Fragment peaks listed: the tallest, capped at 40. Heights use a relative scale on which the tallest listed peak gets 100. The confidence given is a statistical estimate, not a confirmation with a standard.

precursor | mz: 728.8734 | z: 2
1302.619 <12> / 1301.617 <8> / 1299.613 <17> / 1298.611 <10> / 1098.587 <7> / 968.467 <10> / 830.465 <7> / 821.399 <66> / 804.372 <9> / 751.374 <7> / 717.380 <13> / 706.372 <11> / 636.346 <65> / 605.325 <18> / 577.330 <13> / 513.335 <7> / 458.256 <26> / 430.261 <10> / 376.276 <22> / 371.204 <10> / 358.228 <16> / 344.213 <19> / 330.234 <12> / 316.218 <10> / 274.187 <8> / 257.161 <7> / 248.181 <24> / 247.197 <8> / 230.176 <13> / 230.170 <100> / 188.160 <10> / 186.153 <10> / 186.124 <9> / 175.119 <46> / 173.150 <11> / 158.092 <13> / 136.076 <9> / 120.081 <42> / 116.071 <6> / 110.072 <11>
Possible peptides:
1) [TMT6plex]-NNFTDFTNVR (almost certain)
Modifications: a TMT 6/10/11-plex tag on the N-terminus
Precursor mass error: +0.9 ppm
Backbone bonds with an ion: 8 of 9
Neutral mass: 1455.732 Da
Residues the ladder does not order: T7-N8
Labelled peaks: {"230.17": "cleaved tag", "821.40": "b5", "636.35": "y5", "175.12": "y1", "120.08": "F immonium", "458.26": "b2", "344.21": "b1", "605.33": "b3", "577.33": "a3", "158.09": "y1-NH3", "706.37": "b4", "968.47": "b6", "371.20": "y3-NH3", "430.26": "a2", "316.22": "a1", "804.37": "b5-NH3", "274.19": "y2", "751.37": "y6", "257.16": "y2-NH3"}

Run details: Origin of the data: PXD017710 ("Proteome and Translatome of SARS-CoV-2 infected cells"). The sample originates from Homo sapiens. Experimental condition: run type: fraction series; material: cells; fraction: 5. Peptides were produced with trypsin as the protease. For these measurements the instrument was Q Exactive HF and fragmentation was done by HCD.